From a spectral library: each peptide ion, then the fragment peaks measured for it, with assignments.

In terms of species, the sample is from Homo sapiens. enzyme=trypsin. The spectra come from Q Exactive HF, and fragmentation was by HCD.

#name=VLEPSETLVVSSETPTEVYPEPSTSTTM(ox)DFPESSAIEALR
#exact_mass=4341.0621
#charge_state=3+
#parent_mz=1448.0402
• (136.0762,0.09) imm. Y
• (138.0559,0.12)
• (175.1195,0.35) y1
• (185.1662,0.08) a2
• (204.0882,0.10)
• (213.1613,0.10) b2
• (227.1037,0.14) internal-EP
• (288.2037,0.06) y2
• (296.1257,0.06)
• (299.6872,0.24)
• (310.1420,0.09) internal-ETP-H2O
• (328.1523,0.14) internal-ETP
• (359.2404,0.20) y3
• (397.1781,0.08)
• (415.1856,0.09) internal-PSET
• (427.2209,0.16) internal-LEPS
• (488.2848,0.30) y4
• (510.2575,0.07)
• (528.2695,0.17) y10-NH3 2+
• (590.2775,0.09)
• (601.3660,0.11) y5
• (609.3212,0.07)
• (627.3400,0.25) internal-PSETLV
• (639.2941,0.07)
• (657.3151,0.07)
• (672.4086,0.10) y6
• (726.4063,0.19)
• (738.3698,0.07) b7-H2O
• (756.3755,0.14) b7
• (759.4420,0.10) y7
• (813.3661,0.08)
• (831.3705,0.13)
• (846.4699,0.15) y8
• (851.4445,0.12) b8-H2O
• (855.4456,0.09)
• (869.4647,0.27) b8
• (930.4421,0.09)
• (968.5361,0.42) b9
• (996.4703,0.11)
• (996.9849,0.11)
• (1011.4894,0.07)
• (1019.4763,0.07) y19-H2O 2+
• (1028.4867,0.68) y19 2+
• (1063.4238,0.08)
• (1067.6072,0.25) b10
• (1068.5963,0.12)
• (1072.5688,1.00) y10
• (1093.5244,0.07)
• (1109.5304,0.11) y21-CH4SO 2+
• (1110.0419,0.19) y21-CH4SO 2+ M+1
• (1132.5160,0.10) y21-H2O 2+
• (1141.5403,0.71) y21 2+
• (1191.0627,0.15) y22-CH4SO 2+
• (1219.6379,0.29) y11
• (1221.6313,0.08)
• (1223.0754,0.52) y22 2+
• (1334.6581,0.14) y12
• (1471.7509,0.11) b14
• (1481.6954,0.08) y13
• (1582.7667,0.07) y14
• (1583.7401,0.07)
• (1770.8407,0.09) y16
• (2281.9563,0.07)
• (2283.0354,0.08)
Estimated confidence: 98%

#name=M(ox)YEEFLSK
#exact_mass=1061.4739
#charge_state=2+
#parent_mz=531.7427
• (101.0717,0.17)
• (102.0558,0.14) imm. E
• (107.0500,0.07)
• (110.0721,0.27)
• (120.0815,0.28) imm. F
• (123.0809,0.06)
• (126.0797,0.08)
• (129.0665,0.15)
• (129.1029,0.42) y1-H2O
• (130.0870,0.20) y1-NH3
• (136.0763,1.00) imm. Y
• (147.0451,0.07)
• (147.0771,0.07)
• (147.1135,0.38) y1
• (159.1135,0.19)
• (166.0540,0.80)
• (173.0566,0.10)
• (175.1198,0.17)
• (187.1080,0.09)
• (187.1448,0.06)
• (197.1310,0.07)
• (201.1241,0.28)
• (209.1186,0.08)
• (215.1402,0.21)
• (216.1347,0.08) y2-H2O
• (219.1135,0.15)
• (229.1192,0.08)
• (230.0778,0.08)
• (234.1461,0.30) y2
• (240.0991,0.27)
• (245.0980,0.07)
• (255.1469,0.08)
• (258.1100,0.17)
• (279.1381,0.30)
• (283.1124,0.24) a2
• (288.2040,0.06)
• (294.1815,0.09)
• (295.1411,0.15)
• (313.1518,0.29)
• (325.1904,0.08)
• (340.1256,0.08)
• (345.2150,0.25)
• (347.2293,0.09) y3
• (353.1841,0.15)
• (371.1938,0.08)
• (409.2220,0.07)
• (426.2366,0.15)
• (436.2201,0.06)
• (454.2323,0.18)
• (472.2421,0.07)
• (494.3001,0.07) y4
• (499.7466,0.30) precursor-CH4SO 2+
• (523.2358,0.06) precursor-NH3 2+
• (527.2878,0.08)
• (591.2827,0.25)
• (599.2915,0.11)
• (623.3427,0.12) y5
• (652.2578,0.06)
• (752.3868,0.16) y6
• (766.3664,0.06)
• (833.3854,0.06)
• (915.4482,0.08) y7
• (925.4355,0.13)
• (926.4274,0.06)
Estimated confidence: 90%

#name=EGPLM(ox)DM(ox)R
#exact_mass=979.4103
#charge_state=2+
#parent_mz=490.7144
• (101.0714,0.13)
• (102.0558,0.33) a1
• (110.0721,0.89)
• (112.0874,0.15) imm. R-NH3
• (120.0815,0.38)
• (129.1028,0.66)
• (130.0652,0.14)
• (130.0871,0.37)
• (136.0762,1.00)
• (143.1183,0.26)
• (145.0609,0.18)
• (147.1134,0.71)
• (155.0816,0.12)
• (159.0768,0.13) a2
• (171.1135,0.13)
• (173.1290,0.24)
• (175.1198,0.91) y1
• (183.1131,0.13)
• (183.1499,0.16)
• (185.1651,0.12)
• (187.1445,0.17)
• (201.0876,0.57)
• (201.1231,0.35)
• (215.1404,0.40)
• (219.0987,0.20)
• (223.1561,0.13)
• (231.0986,0.12)
• (243.1351,0.64)
• (249.0980,0.18)
• (251.1503,0.25)
• (254.1508,0.70)
• (258.1567,0.20) y2-CH4SO
• (263.1067,0.31)
• (266.1144,0.48) b3-H2O
• (272.1654,0.14)
• (273.6488,0.16)
• (288.2043,0.15)
• (322.1552,0.29) y2
• (332.1806,0.12)
• (351.2059,0.22)
• (361.2238,0.29)
• (365.6820,0.23) y6-CH4SO 2+
• (373.1846,0.15) y3-CH4SO
• (379.1989,0.16) b4-H2O
• (397.6817,0.26) y6 2+
• (401.2051,0.15)
• (437.1815,0.30) y3
• (460.2845,0.16)
• (473.2457,0.14)
• (514.2983,0.15)
• (515.3024,0.19)
• (520.2204,0.38) y4-CH4SO
• (546.2919,0.40)
• (563.3217,0.14)
• (584.2193,0.27) y4
• (590.3146,0.14)
• (633.3018,0.17) y5-CH4SO
• (665.3092,0.13)
• (692.3681,0.19)
• (703.3765,0.24)
• (721.4461,0.37)
• (722.4346,0.15)
• (737.3387,0.19)
• (817.4154,0.14)
Estimated confidence: 99%